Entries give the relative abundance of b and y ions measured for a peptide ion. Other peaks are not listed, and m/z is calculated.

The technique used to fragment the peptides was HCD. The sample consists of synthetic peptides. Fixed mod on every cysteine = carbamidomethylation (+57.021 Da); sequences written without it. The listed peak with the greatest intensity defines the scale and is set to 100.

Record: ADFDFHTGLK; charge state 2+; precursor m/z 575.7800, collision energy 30
147.113 28 y1
187.071 35 b2
260.197 4 y2
317.218 16 y3
334.140 8 b3
351.700 15 y6++
409.214 17 y7++
418.266 36 y4
449.167 14 b4
482.748 100 y8++
540.261 43 y9++
555.325 36 y5
596.235 4 b5
702.393 63 y6
733.294 9 b6
817.420 90 y7
834.342 5 b7
891.363 5 b8
964.489 56 y8
1004.447 8 b9
1079.516 16 y9

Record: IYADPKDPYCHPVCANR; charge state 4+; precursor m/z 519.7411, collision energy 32
175.119 8 y1
277.155 29 b2
289.162 1 y2
348.192 7 b3
358.679 32 y6++
360.199 5 y3
425.190 3 y10+++
427.208 8 y7++
463.219 13 b4
506.231 8 y12+++
507.224 14 y8++
520.230 41 y4
538.582 100 y13+++
576.924 3 y14+++
588.755 8 y9++
600.603 7 y15+++
619.298 9 y5
637.282 100 y10++
654.958 23 y16+++
694.795 44 y11++
716.351 85 y6
758.843 18 y12++
807.369 22 y13++
853.410 16 y7
864.883 3 y14++
900.401 4 y15++
1013.440 5 y8
1273.557 4 y10

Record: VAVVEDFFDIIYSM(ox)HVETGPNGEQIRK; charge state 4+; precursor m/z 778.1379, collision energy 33
147.113 4 y1
171.113 100 b2
270.181 73 b3
303.214 5 y2
369.250 9 b4
471.262 5 y8++
498.292 2 b5
499.773 4 y9++
544.357 7 y4
550.296 6 y10++
613.319 2 b6
614.818 3 y11++
621.300 5 y16+++
658.995 5 y17+++
673.399 2 y5
730.421 7 y6
732.881 11 y13++
735.032 2 y19+++
760.388 5 b7
784.055 5 y20+++
806.399 5 y14++
833.078 2 y21+++
844.464 3 y7
849.915 20 y15++
914.434 4 y23+++
931.447 48 y16++
941.516 10 y8
947.457 4 y24+++
980.480 3 y25+++
987.989 39 y17++
988.480 48 b26+++
998.538 13 y9
1022.483 3 b9
1044.531 19 y18++
1099.585 12 y10
1102.044 23 y19++
1175.578 21 y20++
1228.628 17 y11
1249.113 6 y21++
1306.626 6 y22++
1327.696 7 y12
1371.147 7 y23++
1464.755 4 y13

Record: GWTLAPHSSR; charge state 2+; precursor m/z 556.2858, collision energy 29
175.119 4 y1
244.108 29 b2
262.151 2 y2
292.151 13 y5++
327.670 7 y6++
345.156 24 b3
349.183 5 y3
384.212 6 y7++
434.735 16 y8++
458.240 3 b4
486.242 3 y4
529.277 4 b5
583.295 100 y5
654.332 47 y6
767.416 34 y7
850.421 2 b8
868.464 41 y8

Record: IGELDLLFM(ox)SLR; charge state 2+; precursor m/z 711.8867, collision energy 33
171.113 36 b2
175.119 29 y1
300.155 100 b3
375.235 18 y3
522.270 20 y4
528.266 35 b5
669.339 80 y5
782.423 94 y6
895.507 36 y7
1010.534 58 y8
1123.618 25 y9
1309.682 31 y11

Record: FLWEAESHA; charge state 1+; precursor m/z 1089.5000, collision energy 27
227.114 79 y2
314.146 100 y3
443.188 75 y4
514.226 92 y5
576.282 26 b4
643.268 47 y6
776.361 58 b6
829.348 74 y7
863.393 44 b7
1000.452 90 b8

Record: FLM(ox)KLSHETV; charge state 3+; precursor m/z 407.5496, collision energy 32
110.071 31 H immonium
118.086 100 y1
219.134 48 y2
261.160 45 b2
348.177 5 y3
407.227 8 y7++
408.195 15 b3
437.236 21 b7++
480.745 18 y8++
501.758 15 b8++
537.287 13 y9++
572.267 22 y5
685.352 18 y6
736.406 5 b6
813.446 37 y7
960.482 6 y8

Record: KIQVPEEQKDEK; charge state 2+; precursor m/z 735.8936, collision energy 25
147.113 3 y1
276.155 24 y2
370.245 10 b3
391.182 11 y3
469.313 45 b4
598.320 9 b10++
615.304 21 y10++
647.336 5 y5
662.841 18 b11++
671.846 37 y11++
776.378 6 y6
824.451 4 b7
952.510 3 b8
1002.474 100 y8
1080.605 7 b9
1101.542 21 y9
1195.632 26 b10
1229.601 15 y10
1342.685 9 y11